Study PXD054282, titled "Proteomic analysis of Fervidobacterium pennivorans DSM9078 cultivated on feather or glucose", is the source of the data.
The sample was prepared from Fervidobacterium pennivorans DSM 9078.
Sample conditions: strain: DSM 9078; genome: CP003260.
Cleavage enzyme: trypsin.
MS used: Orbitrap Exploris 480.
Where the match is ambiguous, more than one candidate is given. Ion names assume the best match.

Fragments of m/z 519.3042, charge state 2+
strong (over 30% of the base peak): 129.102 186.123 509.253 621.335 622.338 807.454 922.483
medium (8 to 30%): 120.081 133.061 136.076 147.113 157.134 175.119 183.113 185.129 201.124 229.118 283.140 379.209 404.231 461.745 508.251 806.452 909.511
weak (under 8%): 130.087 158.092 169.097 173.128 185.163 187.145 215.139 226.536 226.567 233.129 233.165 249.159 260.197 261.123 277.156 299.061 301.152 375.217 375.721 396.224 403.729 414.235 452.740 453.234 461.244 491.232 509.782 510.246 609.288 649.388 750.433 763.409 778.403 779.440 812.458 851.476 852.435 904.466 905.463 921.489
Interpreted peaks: 147.11 = y1+, 260.20 = y2+, 649.39 = y5+, 812.46 = y6+, 909.51 = y7+, 778.40 = b6+, 129.10 = y1-H2O+, 130.09 = y1-NH3+, 120.08 = imm(F), 136.08 = imm(Y)
Proposed sequence: KPYLFELK
ID confidence: 0.90
Modified residues: none
Calculated monoisotopic mass: 1036.5957 Da
Precursor mass error: -1.8 ppm
Share of listed intensity explained: 22%
Protein match: Helicase, type I site-specific restriction-modification system restriction subunit (Ferpe_0569, H9UB10)
Location: 199-206
Protein's organism: Fervidobacterium pennivorans